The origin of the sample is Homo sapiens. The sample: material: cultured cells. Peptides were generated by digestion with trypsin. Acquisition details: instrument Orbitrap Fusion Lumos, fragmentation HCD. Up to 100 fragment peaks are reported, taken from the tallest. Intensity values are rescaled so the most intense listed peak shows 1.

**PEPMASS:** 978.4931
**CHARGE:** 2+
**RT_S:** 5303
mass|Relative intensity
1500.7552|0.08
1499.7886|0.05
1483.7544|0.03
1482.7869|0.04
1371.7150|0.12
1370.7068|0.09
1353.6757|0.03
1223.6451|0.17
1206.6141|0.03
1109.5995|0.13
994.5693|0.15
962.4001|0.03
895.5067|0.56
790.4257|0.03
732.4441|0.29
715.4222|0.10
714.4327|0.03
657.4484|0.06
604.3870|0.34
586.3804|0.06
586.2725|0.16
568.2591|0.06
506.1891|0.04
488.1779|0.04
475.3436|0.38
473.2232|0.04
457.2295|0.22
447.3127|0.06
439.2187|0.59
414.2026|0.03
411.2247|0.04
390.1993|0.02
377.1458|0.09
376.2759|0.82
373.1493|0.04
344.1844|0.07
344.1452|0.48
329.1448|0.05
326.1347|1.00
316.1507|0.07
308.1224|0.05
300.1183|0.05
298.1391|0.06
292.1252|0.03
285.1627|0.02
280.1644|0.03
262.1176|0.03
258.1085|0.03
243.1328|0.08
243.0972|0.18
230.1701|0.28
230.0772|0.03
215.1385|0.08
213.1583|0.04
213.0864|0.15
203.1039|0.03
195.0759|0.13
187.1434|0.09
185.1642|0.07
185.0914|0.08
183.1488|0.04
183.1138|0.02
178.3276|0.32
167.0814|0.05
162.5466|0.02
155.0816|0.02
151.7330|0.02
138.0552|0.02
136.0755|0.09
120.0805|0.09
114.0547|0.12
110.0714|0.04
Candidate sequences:
1. (ac)-AETLEFNDVYQEVK(tmt) - high, 99%
Modified residues: acetylation on the N-terminus and a TMT 6/10/11-plex tag on K14
Molecular formula: C85[13C]4H135N18[15N]O30
Theoretical neutral mass: 1954.9727 Da
Taxon: Homo sapiens
Stretches of unproven order: none
Fragment matches:
| m/z | ion |
|---|---|
| 114.05 | b1 |
| 120.08 | F immonium |
| 136.08 | Y immonium |
| 187.14 | TL-CO internal |
| 215.14 | TL internal |
| 230.08 | ND internal |
| 230.17 | whole tag |
| 243.10 | b2 |
| 243.13 | LE internal |
| 258.11 | QE internal |
| 262.12 | FN internal |
| 316.15 | a3 |
| 326.13 | b3-H2O |
| 329.14 | NDV internal |
| 344.15 | b3 |
| 376.28 | y1 |
| 377.15 | FND internal |
| 390.20 | LEF internal |
| 439.22 | b4-H2O |
| 457.23 | b4 |
| 473.22 | ETLE internal |
| 475.34 | y2 |
| 506.19 | EFND internal |
| 568.26 | b5-H2O |
| 586.27 | b5 |
| 586.38 | y3-H2O |
| 604.39 | y3 |
| 714.43 | y4-H2O |
| 715.42 | y4-NH3 |
| 732.44 | y4 |
| 895.51 | y5 |
| 962.40 | b8 |
| 994.57 | y6 |
| 1109.60 | y7 |
| 1206.61 | y8-NH3 |
| 1223.65 | y8 |
| 1353.68 | y9-NH3 |
| 1370.71 | y9 |
| 1371.72 | y9 13C |